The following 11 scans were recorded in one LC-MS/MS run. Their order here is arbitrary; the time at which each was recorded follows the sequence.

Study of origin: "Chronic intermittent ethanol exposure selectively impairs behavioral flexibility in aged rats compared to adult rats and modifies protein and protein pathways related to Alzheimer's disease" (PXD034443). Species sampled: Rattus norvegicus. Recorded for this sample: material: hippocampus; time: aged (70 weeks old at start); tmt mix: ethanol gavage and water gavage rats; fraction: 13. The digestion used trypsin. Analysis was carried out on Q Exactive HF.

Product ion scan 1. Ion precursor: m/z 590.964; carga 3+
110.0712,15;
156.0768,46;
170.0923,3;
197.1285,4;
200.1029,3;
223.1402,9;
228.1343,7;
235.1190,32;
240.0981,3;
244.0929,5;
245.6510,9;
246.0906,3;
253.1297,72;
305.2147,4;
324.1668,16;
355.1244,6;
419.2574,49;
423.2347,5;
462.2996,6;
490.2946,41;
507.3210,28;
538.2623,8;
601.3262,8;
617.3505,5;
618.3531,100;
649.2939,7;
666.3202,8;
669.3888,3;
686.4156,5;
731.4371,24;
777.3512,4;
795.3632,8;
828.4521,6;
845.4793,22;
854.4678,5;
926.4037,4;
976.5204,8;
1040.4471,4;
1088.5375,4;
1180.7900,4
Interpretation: (+304.21)-NAQLNMEQDVAPH
Confidence: 0.99
Not ruled out: nothing close
Annotation: 618.3531 [b3] | 253.1297 [y2] | 419.2574 [b1] | 156.0768 [y1] | 490.2946 [b2] | 235.1190 [y2-H2O] | 731.4371 [b4] | 845.4793 [b5] | 324.1668 [y3] | 110.0712 [immonium H] | 795.3632 [y7] | 538.2623 [y5] | 976.5204 [b6] | 666.3202 [y6] | 601.3262 [b3-NH3] | 649.2939 [y6-NH3] | 228.1343 [int(LN)] | 462.2996 [a2] | 828.4521 [b5-NH3] | 423.2347 [y4] | 244.0929 [int(QD)] | 305.2147 [cleaved tag] | 1040.4471 [y9] | 926.4037 [y8] | 1088.5375 [b7-NH3] | 777.3512 [y7-H2O] | 200.1029 [int(AQ)] | 246.0906 [int(NM)]
Recorded at 50.1 min

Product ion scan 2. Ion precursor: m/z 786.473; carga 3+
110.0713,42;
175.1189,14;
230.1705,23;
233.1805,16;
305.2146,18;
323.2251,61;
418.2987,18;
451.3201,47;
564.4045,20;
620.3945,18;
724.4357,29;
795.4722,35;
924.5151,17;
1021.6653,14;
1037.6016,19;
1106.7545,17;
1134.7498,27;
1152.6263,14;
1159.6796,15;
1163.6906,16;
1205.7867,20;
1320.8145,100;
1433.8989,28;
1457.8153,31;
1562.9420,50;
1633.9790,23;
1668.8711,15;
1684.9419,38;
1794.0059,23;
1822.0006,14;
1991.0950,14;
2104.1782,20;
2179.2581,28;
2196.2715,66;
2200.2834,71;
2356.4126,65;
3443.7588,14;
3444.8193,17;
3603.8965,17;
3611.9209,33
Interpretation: (+304.21)-K(+304.21)LNGLADLEAC(+57.02)IK(+304.21)
Confidence: 0.95
Not ruled out: nothing close
Annotation: 1320.8145 [b7] | 1562.9420 [b9] | 451.3201 [y1] | 795.4722 [y4] | 724.4357 [y3] | 1433.8989 [b8] | 1134.7498 [b5] | 1633.9790 [b10] | 1794.0059 [b11] | 564.4045 [y2] | 1205.7867 [b6] | 1037.6016 [y6] | 305.2146 [cleaved tag] | 924.5151 [y5] | 1106.7545 [a5] | 1021.6653 [b4] | 1152.6263 [y7]
Recorded at 76.5 min

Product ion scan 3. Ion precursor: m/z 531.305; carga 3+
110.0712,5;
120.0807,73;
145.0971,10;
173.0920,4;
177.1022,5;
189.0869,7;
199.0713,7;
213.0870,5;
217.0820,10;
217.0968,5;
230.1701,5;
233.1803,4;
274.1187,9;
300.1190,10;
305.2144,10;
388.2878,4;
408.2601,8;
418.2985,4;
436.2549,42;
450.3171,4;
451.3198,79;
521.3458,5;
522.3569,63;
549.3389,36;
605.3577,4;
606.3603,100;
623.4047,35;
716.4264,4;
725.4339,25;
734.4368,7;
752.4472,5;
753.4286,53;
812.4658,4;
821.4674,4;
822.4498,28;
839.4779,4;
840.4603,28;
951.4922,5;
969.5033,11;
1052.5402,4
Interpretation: (+304.21)-MIGFSETAK(+304.21)
Confidence: 0.99
Not ruled out: nothing close
Annotation: 606.3603 [b3] | 451.3198 [y1] | 120.0807 [immonium F] | 522.3569 [y2] | 753.4286 [b4] | 436.2549 [b1] | 549.3389 [b2] | 623.4047 [y3] | 822.4498 [b5-H2O] | 840.4603 [b5] | 725.4339 [a4] | 969.5033 [b6] | 305.2144 [cleaved tag] | 217.0820 [int(SE)] | 145.0971 [int(TA-CO)] | 408.2601 [a1] | 734.4368 [y4-H2O] | 189.0869 [int(SE-CO)] | 199.0713 [int(SE-H2O)] | 951.4922 [b6-H2O] | 752.4472 [y4] | 521.3458 [a2] | 173.0920 [int(TA)] | 812.4658 [a5] | 821.4674 [y5-H2O] | 839.4779 [y5] | 1052.5402 [b7-H2O]
Recorded at 64.5 min

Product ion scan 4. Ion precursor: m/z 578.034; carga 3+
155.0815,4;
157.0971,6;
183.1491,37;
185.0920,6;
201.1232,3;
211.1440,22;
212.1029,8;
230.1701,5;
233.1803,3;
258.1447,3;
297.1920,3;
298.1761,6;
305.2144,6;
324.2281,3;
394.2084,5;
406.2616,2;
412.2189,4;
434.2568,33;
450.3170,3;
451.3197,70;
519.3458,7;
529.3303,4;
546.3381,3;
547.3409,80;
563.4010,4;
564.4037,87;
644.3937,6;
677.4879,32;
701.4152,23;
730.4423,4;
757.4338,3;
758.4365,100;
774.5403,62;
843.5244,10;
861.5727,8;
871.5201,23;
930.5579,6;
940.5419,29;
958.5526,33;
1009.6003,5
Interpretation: (+304.21)-ELPGGLSPLLK(+304.21)
Confidence: 0.99
Not ruled out: nothing close
Annotation: 758.4365 [b5] | 564.4037 [y2] | 547.3409 [b2] | 451.3197 [y1] | 774.5403 [y4] | 183.1491 [int(LP-CO)] | 958.5526 [b7] | 434.2568 [b1] | 677.4879 [y3] | 940.5419 [b7-H2O] | 871.5201 [b6] | 701.4152 [b4] | 211.1440 [int(LP)] | 843.5244 [a6] | 212.1029 [int(PGG)] | 861.5727 [y5] | 519.3458 [a2] | 930.5579 [a7] | 298.1761 [int(LSP)] | 185.0920 [int(SP)] | 305.2144 [cleaved tag] | 157.0971 [int(SP-CO)] | 644.3937 [b3] | 730.4423 [a5] | 529.3303 [b2-H2O] | 412.2189 [int(PGGLS)] | 155.0815 [int(PG)] | 258.1447 [int(GLS)] | 324.2281 [int(PLL)] | 201.1232 [int(LS)] | 406.2616 [a1]
Recorded at 84.6 min

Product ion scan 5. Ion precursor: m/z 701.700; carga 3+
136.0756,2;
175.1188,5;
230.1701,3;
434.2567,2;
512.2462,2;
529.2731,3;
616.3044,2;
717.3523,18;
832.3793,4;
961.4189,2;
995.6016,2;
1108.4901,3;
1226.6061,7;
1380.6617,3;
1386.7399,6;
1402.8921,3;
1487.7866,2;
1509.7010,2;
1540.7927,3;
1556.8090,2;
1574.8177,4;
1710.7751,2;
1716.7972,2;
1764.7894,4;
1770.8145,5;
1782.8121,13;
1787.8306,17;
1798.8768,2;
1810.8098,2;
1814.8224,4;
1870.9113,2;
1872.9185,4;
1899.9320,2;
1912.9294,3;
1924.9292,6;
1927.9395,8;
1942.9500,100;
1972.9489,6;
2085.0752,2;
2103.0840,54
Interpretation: (+304.21)-EEK(+304.21)FEDTSPAGER
Confidence: 0.99
Not ruled out: nothing close
Annotation: 2103.0840 [precursor] | 717.3523 [y7] | 1386.7399 [b6] | 175.1188 [y1] | 1574.8177 [b8] | 832.3793 [y8] | 1108.4901 [y10] | 529.2731 [y5] | 1540.7927 [y11] | 434.2567 [b1] | 512.2462 [y5-NH3] | 616.3044 [y6] | 961.4189 [y9] | 1487.7866 [b7] | 1556.8090 [b8-H2O] | 995.6016 [b3]
Recorded at 36.5 min

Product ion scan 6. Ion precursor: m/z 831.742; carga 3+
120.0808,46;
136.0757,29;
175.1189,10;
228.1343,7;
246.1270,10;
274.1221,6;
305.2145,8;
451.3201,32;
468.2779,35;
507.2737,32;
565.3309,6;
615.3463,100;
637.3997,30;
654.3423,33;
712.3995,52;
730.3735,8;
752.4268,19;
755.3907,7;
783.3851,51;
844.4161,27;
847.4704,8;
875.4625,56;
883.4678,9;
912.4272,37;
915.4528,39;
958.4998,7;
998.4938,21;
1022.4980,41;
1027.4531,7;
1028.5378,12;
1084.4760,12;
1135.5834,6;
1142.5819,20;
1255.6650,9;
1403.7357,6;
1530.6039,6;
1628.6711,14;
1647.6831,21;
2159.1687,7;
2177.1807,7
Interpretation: (+304.21)-YPFYM(+15.99)LSC(+57.02)IDMDWK(+304.21)
Confidence: 0.99
Not ruled out: nothing close
Annotation: 875.4625 [b4] | 712.3995 [b3] | 120.0808 [immonium F] | 1022.4980 [b5] | 468.2779 [b1] | 451.3201 [y1] | 637.3997 [y2] | 136.0757 [immonium Y] | 998.4938 [y5] | 752.4268 [y3] | 246.1270 [int(C(+57.02)I-CO)] | 883.4678 [y4] | 847.4704 [a4] | 305.2145 [cleaved tag] | 958.4998 [b5-CH4SO] | 1135.5834 [b6] | 274.1221 [int(C(+57.02)I)] | 565.3309 [b2]
Recorded at 97.3 min

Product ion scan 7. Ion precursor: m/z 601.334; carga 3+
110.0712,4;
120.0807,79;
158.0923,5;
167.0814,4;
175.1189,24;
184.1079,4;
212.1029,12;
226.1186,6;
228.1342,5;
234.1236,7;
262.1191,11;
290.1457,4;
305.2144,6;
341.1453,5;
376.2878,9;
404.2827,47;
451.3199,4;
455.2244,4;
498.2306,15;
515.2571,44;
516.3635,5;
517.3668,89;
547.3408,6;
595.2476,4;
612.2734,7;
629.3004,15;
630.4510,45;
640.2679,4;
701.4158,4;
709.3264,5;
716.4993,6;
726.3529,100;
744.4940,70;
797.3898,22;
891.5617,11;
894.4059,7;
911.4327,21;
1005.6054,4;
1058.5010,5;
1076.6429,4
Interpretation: (+304.21)-VLINFNAPNPQDR
Confidence: 0.99
Not ruled out: nothing close
Annotation: 726.3529 [y6] | 517.3668 [b2] | 120.0807 [immonium F] | 744.4940 [b4] | 404.2827 [b1] | 630.4510 [b3] | 515.2571 [y4] | 175.1189 [y1] | 797.3898 [y7] | 911.4327 [y8] | 629.3004 [y5] | 498.2306 [y4-NH3] | 212.1029 [int(PN)] | 262.1191 [int(NF)] | 891.5617 [b5] | 376.2878 [a1] | 612.2734 [y5-NH3] | 894.4059 [y8-NH3] | 234.1236 [int(NF-CO)] | 305.2144 [cleaved tag] | 226.1186 [int(PQ)] | 716.4993 [a4] | 709.3264 [y6-NH3] | 1058.5010 [y9] | 158.0923 [y1-NH3] | 341.1453 [int(PQD)] | 228.1342 [int(IN)] | 1005.6054 [b6] | 1076.6429 [b7] | 184.1079 [int(PN-CO)] | 290.1457 [y2]
Recorded at 72.9 min

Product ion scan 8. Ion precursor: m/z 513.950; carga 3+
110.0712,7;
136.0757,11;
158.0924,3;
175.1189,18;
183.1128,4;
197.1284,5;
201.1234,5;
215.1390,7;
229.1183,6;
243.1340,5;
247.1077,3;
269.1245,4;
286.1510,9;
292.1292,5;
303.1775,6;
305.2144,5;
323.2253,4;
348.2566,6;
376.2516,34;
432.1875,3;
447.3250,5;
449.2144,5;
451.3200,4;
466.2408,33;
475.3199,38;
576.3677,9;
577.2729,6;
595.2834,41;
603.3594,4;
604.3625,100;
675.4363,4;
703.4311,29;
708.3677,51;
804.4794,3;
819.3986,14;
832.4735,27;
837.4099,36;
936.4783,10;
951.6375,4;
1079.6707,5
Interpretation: (+304.21)-AVEVELEYQR
Confidence: 0.99
Not ruled out: nothing close
Annotation: 604.3625 [b3] | 708.3677 [y5] | 595.2834 [y4] | 475.3199 [b2] | 837.4099 [y6] | 376.2516 [b1] | 466.2408 [y3] | 703.4311 [b4] | 832.4735 [b5] | 175.1189 [y1] | 819.3986 [y6-H2O] | 136.0757 [immonium Y] | 936.4783 [y7] | 286.1510 [y2-NH3] | 576.3677 [a3] | 215.1390 [int(EL-CO)] | 303.1775 [y2] | 348.2566 [a1] | 577.2729 [y4-H2O] | 229.1183 [int(VE)] | 305.2144 [cleaved tag] | 449.2144 [y3-NH3] | 243.1340 [int(EL)] | 201.1234 [int(VE-CO)] | 447.3250 [a2] | 292.1292 [int(YQ)] | 675.4363 [a4] | 804.4794 [a5] | 158.0924 [y1-NH3]
Recorded at 57.6 min

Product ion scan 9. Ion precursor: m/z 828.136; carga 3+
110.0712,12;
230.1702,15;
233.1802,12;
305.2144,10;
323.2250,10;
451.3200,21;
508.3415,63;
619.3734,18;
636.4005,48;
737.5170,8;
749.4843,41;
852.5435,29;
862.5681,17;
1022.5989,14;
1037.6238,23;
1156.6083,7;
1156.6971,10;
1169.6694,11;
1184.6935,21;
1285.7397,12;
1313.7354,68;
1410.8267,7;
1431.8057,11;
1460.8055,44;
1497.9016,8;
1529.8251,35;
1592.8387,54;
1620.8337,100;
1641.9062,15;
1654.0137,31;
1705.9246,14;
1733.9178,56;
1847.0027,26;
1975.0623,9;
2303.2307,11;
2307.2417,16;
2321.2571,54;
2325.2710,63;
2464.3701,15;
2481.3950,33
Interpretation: (+304.21)-K(+304.21)DGQFEFC(+57.02)LLQGK(+304.21)
Confidence: 0.99
Not ruled out: nothing close
Annotation: 1620.8337 [b8] | 1313.7354 [b6] | 508.3415 [y2] | 1733.9178 [b9] | 1592.8387 [a8] | 636.4005 [y3] | 1460.8055 [b7] | 749.4843 [y4] | 852.5435 [b2] | 1847.0027 [b10] | 1037.6238 [b4] | 1184.6935 [b5] | 451.3200 [y1] | 619.3734 [y3-NH3] | 862.5681 [y5] | 1705.9246 [a9] | 1022.5989 [y6] | 1285.7397 [a6] | 1169.6694 [y7] | 305.2144 [cleaved tag] | 1156.6971 [a5] | 1975.0623 [b11] | 737.5170 [b1]
Recorded at 74.6 min

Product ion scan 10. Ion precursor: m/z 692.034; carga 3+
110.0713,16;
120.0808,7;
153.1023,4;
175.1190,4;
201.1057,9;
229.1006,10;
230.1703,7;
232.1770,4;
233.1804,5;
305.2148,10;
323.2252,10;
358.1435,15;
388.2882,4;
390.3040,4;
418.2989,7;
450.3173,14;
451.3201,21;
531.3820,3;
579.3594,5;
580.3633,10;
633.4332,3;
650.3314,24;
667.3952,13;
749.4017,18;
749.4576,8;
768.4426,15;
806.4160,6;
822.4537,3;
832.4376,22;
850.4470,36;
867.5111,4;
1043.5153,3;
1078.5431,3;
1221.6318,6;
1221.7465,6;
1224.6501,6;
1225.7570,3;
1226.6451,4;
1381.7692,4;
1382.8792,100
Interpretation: (+304.21)-TEDVTPMEVTSEK(+304.21)
Confidence: 0.99
Not ruled out: nothing close
Annotation: 850.4470 [b5] | 650.3314 [b3] | 832.4376 [b5-H2O] | 451.3201 [y1] | 749.4017 [b4] | 768.4426 [y4] | 358.1435 [int(PME)] | 667.3952 [y3] | 580.3633 [y2] | 305.2148 [cleaved tag] | 1224.6501 [y8] | 867.5111 [y5] | 1078.5431 [b7] | 822.4537 [a5]
Recorded at 58.3 min

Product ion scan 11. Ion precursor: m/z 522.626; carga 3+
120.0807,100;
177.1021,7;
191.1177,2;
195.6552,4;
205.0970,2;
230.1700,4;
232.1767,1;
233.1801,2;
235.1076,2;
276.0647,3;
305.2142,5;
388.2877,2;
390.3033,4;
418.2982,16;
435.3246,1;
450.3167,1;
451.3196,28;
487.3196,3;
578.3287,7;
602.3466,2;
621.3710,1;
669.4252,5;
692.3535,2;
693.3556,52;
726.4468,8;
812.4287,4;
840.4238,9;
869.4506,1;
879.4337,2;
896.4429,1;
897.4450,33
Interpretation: (+304.21)-IC(+57.02)DFGFAK(+304.21)
Confidence: 0.90
Not ruled out: (+304.21)-LC(+57.02)DFGFAK(+304.21) (0.05)
Annotation under the best match: 120.0807 [immonium F] | 693.3556 [b3] | 897.4450 [b5] | 451.3196 [y1] | 418.2982 [b1] | 840.4238 [b4] | 726.4468 [y4] | 177.1021 [int(FG-CO)] | 578.3287 [b2] | 669.4252 [y3] | 305.2142 [cleaved tag] | 812.4287 [a4] | 390.3033 [a1] | 276.0647 [int(C(+57.02)D)] | 205.0970 [int(FG)] | 879.4337 [b5-H2O] | 869.4506 [a5]
Recorded at 75.0 min